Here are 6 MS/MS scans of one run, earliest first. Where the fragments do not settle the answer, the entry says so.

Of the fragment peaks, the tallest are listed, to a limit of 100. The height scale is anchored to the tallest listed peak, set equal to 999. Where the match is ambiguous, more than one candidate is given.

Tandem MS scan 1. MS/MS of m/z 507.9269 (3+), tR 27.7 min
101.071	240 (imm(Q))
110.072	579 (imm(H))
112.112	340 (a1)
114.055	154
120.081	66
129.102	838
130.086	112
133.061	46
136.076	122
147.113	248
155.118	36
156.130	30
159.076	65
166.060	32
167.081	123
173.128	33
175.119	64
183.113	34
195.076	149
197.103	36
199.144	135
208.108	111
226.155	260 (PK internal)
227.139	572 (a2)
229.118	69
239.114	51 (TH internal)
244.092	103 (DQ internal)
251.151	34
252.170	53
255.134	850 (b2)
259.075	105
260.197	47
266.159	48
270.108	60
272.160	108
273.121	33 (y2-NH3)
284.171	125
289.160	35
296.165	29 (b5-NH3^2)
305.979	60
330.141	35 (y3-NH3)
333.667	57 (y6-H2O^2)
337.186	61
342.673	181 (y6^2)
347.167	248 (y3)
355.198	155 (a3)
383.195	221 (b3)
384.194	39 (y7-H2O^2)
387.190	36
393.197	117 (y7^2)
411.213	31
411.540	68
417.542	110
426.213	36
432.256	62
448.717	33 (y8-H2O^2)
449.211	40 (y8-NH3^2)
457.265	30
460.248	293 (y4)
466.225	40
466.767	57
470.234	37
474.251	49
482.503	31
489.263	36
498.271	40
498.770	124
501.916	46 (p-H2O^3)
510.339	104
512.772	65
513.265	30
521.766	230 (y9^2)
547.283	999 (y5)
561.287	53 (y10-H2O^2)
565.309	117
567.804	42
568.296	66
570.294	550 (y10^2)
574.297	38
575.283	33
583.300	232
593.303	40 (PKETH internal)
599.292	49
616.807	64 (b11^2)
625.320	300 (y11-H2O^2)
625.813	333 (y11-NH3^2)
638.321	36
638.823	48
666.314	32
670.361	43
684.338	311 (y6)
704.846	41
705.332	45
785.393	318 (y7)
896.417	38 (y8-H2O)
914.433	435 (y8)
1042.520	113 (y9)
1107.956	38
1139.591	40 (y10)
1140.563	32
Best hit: [+26.0157]-IDQPKETHSIGRD (uncertain)

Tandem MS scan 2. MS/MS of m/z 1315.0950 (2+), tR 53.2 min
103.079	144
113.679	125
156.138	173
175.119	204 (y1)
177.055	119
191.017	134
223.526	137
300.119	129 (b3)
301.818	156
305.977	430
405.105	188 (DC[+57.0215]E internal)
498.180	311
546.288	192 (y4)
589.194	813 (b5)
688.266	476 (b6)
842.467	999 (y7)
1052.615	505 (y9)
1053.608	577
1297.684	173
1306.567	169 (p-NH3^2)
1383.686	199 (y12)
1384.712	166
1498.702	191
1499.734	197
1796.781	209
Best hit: [+42.0106]-AADC[+57.0215]EVEQWDSDEPIPAKELER (uncertain)

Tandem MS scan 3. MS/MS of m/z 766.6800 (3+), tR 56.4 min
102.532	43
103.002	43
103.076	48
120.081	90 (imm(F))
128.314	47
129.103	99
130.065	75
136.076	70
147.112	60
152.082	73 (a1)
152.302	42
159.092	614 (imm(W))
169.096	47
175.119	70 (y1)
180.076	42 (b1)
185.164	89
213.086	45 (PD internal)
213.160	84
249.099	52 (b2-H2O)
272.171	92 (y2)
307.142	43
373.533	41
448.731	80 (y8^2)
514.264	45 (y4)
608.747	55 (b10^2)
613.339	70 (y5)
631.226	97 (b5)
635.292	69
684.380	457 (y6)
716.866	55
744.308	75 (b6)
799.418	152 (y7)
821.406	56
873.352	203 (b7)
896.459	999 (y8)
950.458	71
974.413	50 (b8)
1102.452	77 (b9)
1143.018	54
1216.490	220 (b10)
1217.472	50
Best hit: [+42.0106]-HSGFC[+57.0215]LETQNWPDAVNQPR (probable)
Calculated monoisotopic mass: 2297.0284 Da; Precursor mass error: -4.4 ppm; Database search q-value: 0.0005; Organism: Homo sapiens

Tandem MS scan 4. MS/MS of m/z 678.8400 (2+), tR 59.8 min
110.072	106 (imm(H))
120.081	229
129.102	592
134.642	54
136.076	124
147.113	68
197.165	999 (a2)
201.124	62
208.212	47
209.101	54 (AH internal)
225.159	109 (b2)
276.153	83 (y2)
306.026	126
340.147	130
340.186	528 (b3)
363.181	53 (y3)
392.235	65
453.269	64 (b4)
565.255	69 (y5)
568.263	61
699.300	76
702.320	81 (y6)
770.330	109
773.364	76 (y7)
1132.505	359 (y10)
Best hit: [+26.0157]-VVDLMAHMASKE (probable)
Calculated monoisotopic mass: 1355.6577 Da; Precursor mass error: +5.7 ppm; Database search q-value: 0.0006; Organism: Homo sapiens

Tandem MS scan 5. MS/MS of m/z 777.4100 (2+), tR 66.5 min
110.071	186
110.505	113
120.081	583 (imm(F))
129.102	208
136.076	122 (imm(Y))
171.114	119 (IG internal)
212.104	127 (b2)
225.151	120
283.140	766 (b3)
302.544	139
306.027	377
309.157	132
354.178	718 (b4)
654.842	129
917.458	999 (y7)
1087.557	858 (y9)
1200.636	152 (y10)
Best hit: [+26.0157]-QGAAIGIPYFTAYR (uncertain)

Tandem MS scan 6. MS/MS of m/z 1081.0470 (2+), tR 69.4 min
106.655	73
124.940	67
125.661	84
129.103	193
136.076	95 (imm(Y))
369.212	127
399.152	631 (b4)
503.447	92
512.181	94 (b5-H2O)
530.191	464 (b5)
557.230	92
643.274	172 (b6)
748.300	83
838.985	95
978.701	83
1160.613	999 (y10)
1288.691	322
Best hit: [+26.0157]-EGADMLMVKPGMPYLDIVR (uncertain)

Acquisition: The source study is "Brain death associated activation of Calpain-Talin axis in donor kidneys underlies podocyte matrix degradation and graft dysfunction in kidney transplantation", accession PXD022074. Sample: Homo sapiens. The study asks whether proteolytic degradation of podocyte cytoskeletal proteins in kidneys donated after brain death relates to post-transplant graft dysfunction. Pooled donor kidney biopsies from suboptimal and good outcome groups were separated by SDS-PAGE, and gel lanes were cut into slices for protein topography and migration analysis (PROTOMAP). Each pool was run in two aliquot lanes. Biopsies homogenised in RIPA with inhibitors; pools of five per outcome separated by SDS-PAGE, lanes cut into horizontal slices, in-gel reduction, alkylation and trypsin digestion; nano-UHPLC-MS/MS on Q Exactive HF, label-free. Sample conditions: run type: fraction series; material: kidney cortex biopsy, pooled; fraction: gel slice 16. Proteins were subjected to digestion with trypsin. Instrument | Q Exactive HF.